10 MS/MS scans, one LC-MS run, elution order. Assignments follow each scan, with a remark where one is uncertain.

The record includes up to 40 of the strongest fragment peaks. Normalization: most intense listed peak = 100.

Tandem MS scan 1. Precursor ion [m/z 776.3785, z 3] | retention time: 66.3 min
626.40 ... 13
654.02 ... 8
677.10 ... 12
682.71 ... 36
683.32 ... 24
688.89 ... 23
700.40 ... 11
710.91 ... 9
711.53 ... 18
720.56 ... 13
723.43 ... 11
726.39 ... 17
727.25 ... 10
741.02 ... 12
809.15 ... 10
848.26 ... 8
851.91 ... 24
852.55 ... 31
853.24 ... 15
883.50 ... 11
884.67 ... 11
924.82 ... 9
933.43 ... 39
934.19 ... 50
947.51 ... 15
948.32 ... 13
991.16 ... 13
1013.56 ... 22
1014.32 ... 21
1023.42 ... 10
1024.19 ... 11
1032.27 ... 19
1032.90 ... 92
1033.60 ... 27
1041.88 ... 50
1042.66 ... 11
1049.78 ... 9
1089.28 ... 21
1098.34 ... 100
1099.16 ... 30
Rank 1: DDAC[Carbamidomethyl]YSSPAASKKAITVGASTIN 90%
Explained intensity: 31%
Observed mass: 2326.114 Da
Fragment matches:
  1098.34 b22++
  1041.88 b21++
  933.43 y19++
  851.91 y18++
  1013.56 y20++
  947.51 b19++
  991.16 b20++
  883.50 b17++

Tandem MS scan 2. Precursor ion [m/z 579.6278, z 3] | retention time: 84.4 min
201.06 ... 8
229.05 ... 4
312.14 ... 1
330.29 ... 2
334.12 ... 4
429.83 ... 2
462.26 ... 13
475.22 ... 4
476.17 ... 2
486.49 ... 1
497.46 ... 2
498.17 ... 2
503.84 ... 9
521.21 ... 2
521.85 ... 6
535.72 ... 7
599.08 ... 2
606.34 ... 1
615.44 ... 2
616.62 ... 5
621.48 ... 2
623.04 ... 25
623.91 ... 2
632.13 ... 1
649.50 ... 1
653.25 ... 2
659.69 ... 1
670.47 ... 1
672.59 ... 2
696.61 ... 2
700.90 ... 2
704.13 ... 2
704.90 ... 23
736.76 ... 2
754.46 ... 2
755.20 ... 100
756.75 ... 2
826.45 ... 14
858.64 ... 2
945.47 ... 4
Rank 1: DITYIC[Carbamidomethyl]LSTAHPAKF 99%
Explained intensity: 60%
Observed mass: 1735.862 Da
Fragment matches:
  755.20 y13++
  623.04 y11++
  462.26 y4
  503.84 y13+++
  201.06 a2
  229.05 b2
  858.64 y8
  754.46 y7-NH3

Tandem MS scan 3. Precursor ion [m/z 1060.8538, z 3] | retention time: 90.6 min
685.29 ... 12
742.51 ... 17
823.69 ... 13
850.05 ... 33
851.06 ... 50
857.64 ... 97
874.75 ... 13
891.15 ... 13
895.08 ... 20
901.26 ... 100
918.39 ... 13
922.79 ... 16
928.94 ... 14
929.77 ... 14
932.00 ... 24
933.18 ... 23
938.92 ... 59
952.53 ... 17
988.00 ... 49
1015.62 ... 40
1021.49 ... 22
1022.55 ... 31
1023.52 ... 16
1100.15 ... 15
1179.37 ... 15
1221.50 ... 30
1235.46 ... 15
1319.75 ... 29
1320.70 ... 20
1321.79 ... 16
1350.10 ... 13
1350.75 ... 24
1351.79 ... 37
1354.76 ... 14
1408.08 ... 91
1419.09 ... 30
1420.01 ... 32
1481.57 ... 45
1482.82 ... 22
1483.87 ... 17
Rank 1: DTKGPEIRTGLTVGGTDYPISSGHEMIFTT 60%
Observed mass: 3179.540 Da
Fragment matches:
  901.26 b26+++
  938.92 b27+++
  1351.79 b13-NH3
  850.05 y15++ or b17++
  1022.55 y9
  1419.09 y27++
  1319.75 y12
  1350.75 b26++ or b13-H2O
  1482.82 y13 or b15
  1021.49 b29+++
  895.08 y25+++ or b26-H2O+++
  1320.70 y12 iso1
  1023.52 y9 iso1
  922.79 b18-H2O++
  685.29 b13++

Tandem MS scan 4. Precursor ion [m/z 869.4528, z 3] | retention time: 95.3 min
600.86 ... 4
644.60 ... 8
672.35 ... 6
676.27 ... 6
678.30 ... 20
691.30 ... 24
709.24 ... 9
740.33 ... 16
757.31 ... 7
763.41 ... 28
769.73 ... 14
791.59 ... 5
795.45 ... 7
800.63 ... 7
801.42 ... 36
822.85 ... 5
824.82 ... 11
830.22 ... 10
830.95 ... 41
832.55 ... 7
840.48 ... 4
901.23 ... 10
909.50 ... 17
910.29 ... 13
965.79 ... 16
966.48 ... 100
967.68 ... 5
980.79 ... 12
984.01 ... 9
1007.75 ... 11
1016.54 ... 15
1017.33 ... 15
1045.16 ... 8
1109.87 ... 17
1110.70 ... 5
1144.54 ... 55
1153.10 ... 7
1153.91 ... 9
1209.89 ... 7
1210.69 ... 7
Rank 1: DGRVVTPDVHLQVDQSAITGESLAV 90%
Explained intensity: 49%
Observed mass: 2605.337 Da
Fragment matches:
  966.48 b18++
  1144.54 b22-H2O++ or b22-NH3++
  678.30 b19+++
  1109.87 b21++
  909.50 b17++
  740.33 b21+++
  1016.54 b19++
  1007.75 b19-H2O++
  709.24 b13++
  644.60 b18+++
  1045.16 b20++
  1153.10 b22++
  1209.89 b23++
  676.27 y7
  840.48 b8

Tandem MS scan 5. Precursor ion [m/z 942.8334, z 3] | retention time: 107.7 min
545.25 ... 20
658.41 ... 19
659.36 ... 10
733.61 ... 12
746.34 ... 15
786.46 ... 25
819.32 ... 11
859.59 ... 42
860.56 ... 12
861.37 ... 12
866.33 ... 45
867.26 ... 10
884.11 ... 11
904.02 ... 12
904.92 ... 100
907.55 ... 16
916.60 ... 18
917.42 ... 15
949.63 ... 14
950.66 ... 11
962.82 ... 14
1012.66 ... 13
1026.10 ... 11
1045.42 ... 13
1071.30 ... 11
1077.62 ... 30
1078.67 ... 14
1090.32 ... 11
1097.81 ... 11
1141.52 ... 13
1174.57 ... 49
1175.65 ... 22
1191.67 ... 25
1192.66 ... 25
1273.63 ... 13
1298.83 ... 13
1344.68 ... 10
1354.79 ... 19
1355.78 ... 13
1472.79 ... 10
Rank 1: DDRVFLIGEEVAQYNGAYKISRGLL 99%
Explained intensity: 78%
Observed mass: 2825.478 Da
Fragment matches:
  904.92 y24+++
  1174.57 b10
  866.33 y23+++ or b15-H2O++
  859.59 b7
  1077.62 y10
  1191.67 y11
  786.46 y7
  1175.65 b10 iso1
  545.25 y5
  1354.79 y12
  658.41 y6
  916.60 b8
  746.34 b6
  1078.67 y10 iso1
  949.63 y8
  1141.52 b20++
  1355.78 y12 iso1
  1045.42 b9
  1273.63 b11
  1298.83 y23++
  860.56 b7 iso1
  904.02 b16++
  1097.81 y20++
  950.66 y8 iso1
  1472.79 b13
  659.36 y6 iso1
  1344.68 b12

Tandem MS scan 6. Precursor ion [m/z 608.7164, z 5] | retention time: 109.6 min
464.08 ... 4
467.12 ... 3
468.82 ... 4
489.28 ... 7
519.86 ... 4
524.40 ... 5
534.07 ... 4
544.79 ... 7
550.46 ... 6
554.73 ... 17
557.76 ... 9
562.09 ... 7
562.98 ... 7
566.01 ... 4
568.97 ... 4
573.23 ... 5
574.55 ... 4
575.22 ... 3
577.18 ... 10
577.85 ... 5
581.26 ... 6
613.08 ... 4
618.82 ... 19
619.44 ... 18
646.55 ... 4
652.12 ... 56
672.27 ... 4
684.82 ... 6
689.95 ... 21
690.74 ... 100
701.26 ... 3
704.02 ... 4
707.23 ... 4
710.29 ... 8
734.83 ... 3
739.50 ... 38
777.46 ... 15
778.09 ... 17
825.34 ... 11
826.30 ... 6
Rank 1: DTHLGGEDFDVALVRHIVETFKKNEGL 90%
Explained intensity: 31%
Observed mass: 3038.546 Da
Fragment matches:
  652.12 y17+++
  739.50 y19+++
  618.82 y16+++
  825.34 b8
  710.29 b7
  826.30 b8 iso1
  581.26 b6
  467.12 b4

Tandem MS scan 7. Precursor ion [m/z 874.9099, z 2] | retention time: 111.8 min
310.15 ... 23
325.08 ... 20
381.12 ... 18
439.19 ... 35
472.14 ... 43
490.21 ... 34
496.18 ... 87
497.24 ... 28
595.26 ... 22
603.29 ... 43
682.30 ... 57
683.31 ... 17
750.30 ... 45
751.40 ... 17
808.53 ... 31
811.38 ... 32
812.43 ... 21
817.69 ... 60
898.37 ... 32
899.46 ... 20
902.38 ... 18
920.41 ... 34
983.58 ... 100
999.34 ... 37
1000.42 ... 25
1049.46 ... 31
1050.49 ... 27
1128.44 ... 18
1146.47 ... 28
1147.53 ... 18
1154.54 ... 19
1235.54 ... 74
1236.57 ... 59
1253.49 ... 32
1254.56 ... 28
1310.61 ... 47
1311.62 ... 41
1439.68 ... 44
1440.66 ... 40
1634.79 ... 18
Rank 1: [Acetyl]-AQTFLFTSESVGEGHP 99%
Explained intensity: 81%
Observed mass: 1747.805 Da
Fragment matches:
  496.18 y5
  1235.54 b11-H2O
  1236.57 b11-H2O iso1
  682.30 y7
  1310.61 b12
  750.30 b6
  1439.68 b13
  472.14 b4-H2O
  603.29 b5
  1311.62 b12 iso1
  1440.66 b13 iso1
  999.34 y10
  439.19 y4
  920.41 b8-H2O
  490.21 b4
  1253.49 b11
  898.37 y9
  811.38 y8
  1049.46 b9-H2O
  497.24 y5 iso1
  1254.56 b11 iso1
  1146.47 y11
  1000.42 y10 iso1
  310.15 y3
  595.26 y6
  812.43 y8 iso1
  325.08 b3-H2O
  899.46 y9 iso1
  1154.54 b10
  1147.53 y11 iso1
  1128.44 y11-H2O
  683.31 y7 iso1
  751.40 b6 iso1

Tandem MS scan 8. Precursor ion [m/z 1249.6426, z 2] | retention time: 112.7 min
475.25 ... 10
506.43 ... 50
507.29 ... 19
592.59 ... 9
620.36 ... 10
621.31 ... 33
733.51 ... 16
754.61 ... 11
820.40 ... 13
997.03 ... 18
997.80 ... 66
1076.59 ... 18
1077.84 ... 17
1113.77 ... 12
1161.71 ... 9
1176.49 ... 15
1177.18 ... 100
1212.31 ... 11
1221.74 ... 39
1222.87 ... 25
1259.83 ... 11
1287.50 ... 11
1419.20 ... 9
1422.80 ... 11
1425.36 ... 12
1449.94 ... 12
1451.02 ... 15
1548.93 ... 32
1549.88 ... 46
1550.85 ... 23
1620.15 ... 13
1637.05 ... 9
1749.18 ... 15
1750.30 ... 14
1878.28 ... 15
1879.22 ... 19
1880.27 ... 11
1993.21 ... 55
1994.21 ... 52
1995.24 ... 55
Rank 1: DLYVELSKKYPIVSIEDPFDQ 99%
Explained intensity: 48%
Observed mass: 2497.271 Da
Fragment matches:
  1993.21 b17
  1994.21 b17 iso1
  506.43 y4
  1221.74 b10-H2O
  621.31 y5
  1548.93 b13
  1222.87 b10-H2O iso1
  507.29 y4 iso1
  1076.59 b9
  733.51 b6
  1749.18 b15
  1878.28 b16
  1750.30 b15 iso1
  820.40 b7
  1449.94 b12
  1422.80 y12
  1259.83 y11
  620.36 b5
  592.59 a5

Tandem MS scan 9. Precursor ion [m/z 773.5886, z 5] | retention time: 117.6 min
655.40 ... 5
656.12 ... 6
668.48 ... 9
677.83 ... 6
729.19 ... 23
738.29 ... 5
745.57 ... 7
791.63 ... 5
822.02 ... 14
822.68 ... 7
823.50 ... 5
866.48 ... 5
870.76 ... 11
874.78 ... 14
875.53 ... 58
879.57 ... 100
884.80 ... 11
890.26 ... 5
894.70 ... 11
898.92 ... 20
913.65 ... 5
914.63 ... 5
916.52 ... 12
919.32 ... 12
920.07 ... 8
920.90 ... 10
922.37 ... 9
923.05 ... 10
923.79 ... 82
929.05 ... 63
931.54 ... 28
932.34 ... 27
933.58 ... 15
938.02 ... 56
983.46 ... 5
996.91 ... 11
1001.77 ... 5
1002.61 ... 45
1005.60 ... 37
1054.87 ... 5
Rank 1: DASAVEAFRKSLTSLGDIFVNDAFGTAHRAHSSMVGV 60%
Observed mass: 3862.907 Da
Fragment matches:
  931.54 b18++
  822.02 y16++
  668.48 y19+++
  655.40 y13++

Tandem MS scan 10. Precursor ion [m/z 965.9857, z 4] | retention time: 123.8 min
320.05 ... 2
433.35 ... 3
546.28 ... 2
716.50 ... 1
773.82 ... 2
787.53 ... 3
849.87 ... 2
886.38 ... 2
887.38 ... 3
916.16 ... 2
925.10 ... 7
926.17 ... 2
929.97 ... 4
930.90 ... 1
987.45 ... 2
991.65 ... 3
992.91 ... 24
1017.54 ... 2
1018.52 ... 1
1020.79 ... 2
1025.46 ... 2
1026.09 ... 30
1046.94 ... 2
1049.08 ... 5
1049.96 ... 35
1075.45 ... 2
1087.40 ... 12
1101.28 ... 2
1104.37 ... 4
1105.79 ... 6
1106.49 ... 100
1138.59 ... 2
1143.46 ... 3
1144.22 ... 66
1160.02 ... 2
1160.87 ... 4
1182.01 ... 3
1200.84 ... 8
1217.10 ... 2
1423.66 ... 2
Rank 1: DFGLIGLAVMGQNLILNGADKGFTVC[Carbamidomethyl]C[Carbamidomethyl]YNRTTSRV 90%
Explained intensity: 16%
Observed mass: 3859.914 Da
Fragment matches:
  992.91 y26+++
  925.10 y15++
  929.97 y24+++
  887.38 y23+++
  787.53 b8
  433.35 b4
  1160.02 y20++
  1017.54 b10
  886.38 b9
  320.05 b3
  1046.94 y18++
  1018.52 b10 iso1

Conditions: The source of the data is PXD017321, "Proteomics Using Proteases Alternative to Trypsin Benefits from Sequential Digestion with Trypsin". The sample material stems from Schizosaccharomyces pombe OY26. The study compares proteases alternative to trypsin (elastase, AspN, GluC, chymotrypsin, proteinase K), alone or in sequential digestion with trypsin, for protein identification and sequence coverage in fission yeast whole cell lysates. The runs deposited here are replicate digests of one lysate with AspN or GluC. Experimental condition: strain: oy26; material: whole cell lysate; extract: in-gel digest with AspN. Enzymatic digestion was performed using Asp-N. Setup: LTQ Orbitrap Elite, CID. Fragment m/z values are accurate only to about 0.5.